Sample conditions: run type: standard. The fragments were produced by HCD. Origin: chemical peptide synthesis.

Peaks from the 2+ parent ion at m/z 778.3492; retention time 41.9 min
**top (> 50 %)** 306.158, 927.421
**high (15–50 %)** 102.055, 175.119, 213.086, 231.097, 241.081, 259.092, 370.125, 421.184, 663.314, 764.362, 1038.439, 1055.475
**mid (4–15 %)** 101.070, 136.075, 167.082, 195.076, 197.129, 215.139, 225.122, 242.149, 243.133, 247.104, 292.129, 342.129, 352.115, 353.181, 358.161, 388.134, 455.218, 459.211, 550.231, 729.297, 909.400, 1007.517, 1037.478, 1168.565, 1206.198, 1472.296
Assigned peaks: y1 at 175.119; y2 at 306.158; y3 at 421.184; y4 at 550.231; y5 at 663.314; y6 at 764.362; y7 at 927.421; y8 at 1055.475; y9 at 1168.565; b2 at 259.092; b3 at 388.134; y8-H2O at 1037.478; b2-H2O at 241.081; b3-H2O at 370.125; a1 at 102.055; a2 at 231.097; int. TL-H2O at 197.129; int. TL at 215.139; int. EL-H2O at 225.122; int. LQ at 242.149; int. EL at 243.133; int. QY at 292.129; int. LED at 358.161; imm Q at 101.070; imm Y at 136.075
Candidate sequences: {"EEELQYTLEDMR": "99%"}
Modifications: none; Formula: C65H102N16O26S; Theoretical neutral mass: 1554.6872 Da; Precursor error: -2.1 ppm; Matched intensity: 82%